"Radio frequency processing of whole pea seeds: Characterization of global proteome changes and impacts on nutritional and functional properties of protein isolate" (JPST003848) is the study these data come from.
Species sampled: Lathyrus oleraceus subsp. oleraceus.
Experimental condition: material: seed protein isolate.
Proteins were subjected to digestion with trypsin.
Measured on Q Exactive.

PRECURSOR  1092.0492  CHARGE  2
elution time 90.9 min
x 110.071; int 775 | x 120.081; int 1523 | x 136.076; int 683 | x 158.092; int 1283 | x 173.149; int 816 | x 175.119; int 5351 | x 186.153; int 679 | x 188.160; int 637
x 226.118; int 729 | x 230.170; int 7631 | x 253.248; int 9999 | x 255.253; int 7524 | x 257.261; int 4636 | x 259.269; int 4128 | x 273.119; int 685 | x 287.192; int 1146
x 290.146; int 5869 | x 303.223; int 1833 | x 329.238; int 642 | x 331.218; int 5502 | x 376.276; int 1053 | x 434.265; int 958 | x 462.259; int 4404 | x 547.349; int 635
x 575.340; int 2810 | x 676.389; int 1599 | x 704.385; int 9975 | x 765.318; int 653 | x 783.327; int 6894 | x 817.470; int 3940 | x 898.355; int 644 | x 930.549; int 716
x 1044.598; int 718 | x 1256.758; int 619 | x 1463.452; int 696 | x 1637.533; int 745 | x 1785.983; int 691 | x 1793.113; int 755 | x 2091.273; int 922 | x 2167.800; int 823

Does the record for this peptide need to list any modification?
Yep: a TMT 6/10/11-plex tag on the N-terminus.

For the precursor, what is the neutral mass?
M = (m/z − 1.00728) × 2 = 2182.084 Da.

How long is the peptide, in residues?
Residues: 17.

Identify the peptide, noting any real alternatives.
[+229.1629]-TMLELLNQLDGFSSDDR
Estimated confidence: near certain, 99%
Lower-ranked matches: n/a

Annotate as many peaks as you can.
704.385 is b4, 230.170 is tag ion, 783.327 is y7, 290.146 is y2, 331.218 is b1, 175.119 is y1, 462.259 is b2, 817.470 is b5, 575.340 is b3, 303.223 is a1, 676.389 is a4, 120.081 is immonium F, 158.092 is y1-NH3, 434.265 is a2, 1044.598 is b7, 930.549 is b6, 273.119 is y2-NH3, 765.318 is y7-H2O, 898.355 is y8, 547.349 is a3